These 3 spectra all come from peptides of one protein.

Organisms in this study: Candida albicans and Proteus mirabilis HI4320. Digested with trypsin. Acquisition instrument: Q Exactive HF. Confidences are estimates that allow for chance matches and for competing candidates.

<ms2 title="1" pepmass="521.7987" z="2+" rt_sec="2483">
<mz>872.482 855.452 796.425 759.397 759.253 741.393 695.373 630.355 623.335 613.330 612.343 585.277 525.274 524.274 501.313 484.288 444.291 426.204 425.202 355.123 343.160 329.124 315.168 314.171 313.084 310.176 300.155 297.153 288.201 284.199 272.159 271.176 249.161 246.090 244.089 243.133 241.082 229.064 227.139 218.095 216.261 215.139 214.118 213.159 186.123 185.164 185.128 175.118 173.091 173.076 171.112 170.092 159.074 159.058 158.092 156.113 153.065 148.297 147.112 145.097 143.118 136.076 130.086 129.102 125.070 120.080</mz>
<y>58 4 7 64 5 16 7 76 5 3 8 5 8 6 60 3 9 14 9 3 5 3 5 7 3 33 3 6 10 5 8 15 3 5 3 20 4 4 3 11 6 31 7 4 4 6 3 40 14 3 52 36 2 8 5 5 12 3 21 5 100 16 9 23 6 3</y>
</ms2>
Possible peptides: {"AVLEEGGVIR": "99%"}
Identified fragments:
m/z 143.12: a2
m/z 158.09: y1-NH3
m/z 171.11: b2
m/z 175.12: y1
m/z 185.16: int(VL-CO)
m/z 213.16: int(VL)
m/z 214.12: int(GGV)
m/z 215.14: int(LE-CO)
m/z 243.13: int(LE)
m/z 271.18: y2-NH3
m/z 284.20: b3
m/z 288.20: y2
m/z 343.16: int(EGGV)
m/z 444.29: y4
m/z 484.29: y5-NH3
m/z 501.31: y5
m/z 524.27: b5-H2O
m/z 612.34: y6-H2O
m/z 613.33: y6-NH3
m/z 630.36: y6
m/z 741.39: y7-H2O
m/z 759.40: y7
m/z 855.45: y8-NH3
m/z 872.48: y8

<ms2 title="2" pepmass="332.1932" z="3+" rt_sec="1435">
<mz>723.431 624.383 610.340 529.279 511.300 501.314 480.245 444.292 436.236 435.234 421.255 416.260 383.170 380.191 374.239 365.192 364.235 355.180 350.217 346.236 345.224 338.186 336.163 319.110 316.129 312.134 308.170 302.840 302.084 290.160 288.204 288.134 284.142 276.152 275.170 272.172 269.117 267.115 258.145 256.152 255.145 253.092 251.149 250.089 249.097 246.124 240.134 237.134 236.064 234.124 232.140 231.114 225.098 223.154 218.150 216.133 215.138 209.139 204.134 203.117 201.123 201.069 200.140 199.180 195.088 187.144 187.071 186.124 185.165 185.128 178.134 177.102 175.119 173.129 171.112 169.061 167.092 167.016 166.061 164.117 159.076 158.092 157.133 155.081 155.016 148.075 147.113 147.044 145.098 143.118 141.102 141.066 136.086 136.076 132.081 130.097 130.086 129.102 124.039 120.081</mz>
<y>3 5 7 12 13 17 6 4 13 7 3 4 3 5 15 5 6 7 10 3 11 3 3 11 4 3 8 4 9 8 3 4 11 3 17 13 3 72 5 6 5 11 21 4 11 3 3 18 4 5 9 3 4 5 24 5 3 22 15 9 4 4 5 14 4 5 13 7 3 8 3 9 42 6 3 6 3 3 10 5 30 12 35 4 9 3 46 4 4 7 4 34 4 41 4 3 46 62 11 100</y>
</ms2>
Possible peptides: {"GEALIHVAGK": "99%"}
Identified fragments:
m/z 129.10: y1-H2O
m/z 130.09: y1-NH3
m/z 147.11: y1
m/z 159.08: a2
m/z 169.06: b2-H2O
m/z 186.12: y2-H2O
m/z 187.07: b2
m/z 204.13: y2
m/z 256.15: y5²⁺
m/z 258.15: y3-NH3
m/z 275.17: y3
m/z 374.24: y4
m/z 511.30: y5
m/z 624.38: y6

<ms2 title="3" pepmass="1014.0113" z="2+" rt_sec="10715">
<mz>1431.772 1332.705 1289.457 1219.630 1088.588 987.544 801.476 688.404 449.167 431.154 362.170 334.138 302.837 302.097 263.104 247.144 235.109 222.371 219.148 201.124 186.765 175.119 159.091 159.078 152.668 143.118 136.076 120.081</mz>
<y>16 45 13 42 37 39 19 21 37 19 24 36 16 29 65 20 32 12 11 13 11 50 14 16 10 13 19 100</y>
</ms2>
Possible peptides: {"FDADFVLMTGELSALIER": "99%"}
Identified fragments:
m/z 120.08: immonium F
m/z 175.12: y1
m/z 201.12: int(LS)
m/z 219.15: int(FV-CO)
m/z 235.11: a2
m/z 247.14: int(FV)
m/z 263.10: b2
m/z 302.10: int(DAD)
m/z 334.14: b3
m/z 362.17: int(DFV)
m/z 431.15: b4-H2O
m/z 449.17: b4
m/z 688.40: y6
m/z 801.48: y7
m/z 987.54: y9
m/z 1088.59: y10
m/z 1219.63: y11
m/z 1332.71: y12
m/z 1431.77: y13

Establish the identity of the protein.
Recombination-associated protein RdgC (rdgC, B4F2X9, Proteus mirabilis).

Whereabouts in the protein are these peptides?
GEALIHVAGK (53-62), AVLEEGGVIR (199-208), FDADFVLMTGELSALIER (275-292).

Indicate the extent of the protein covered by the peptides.
The peptides include 38 of the 302 residues of the protein (13%).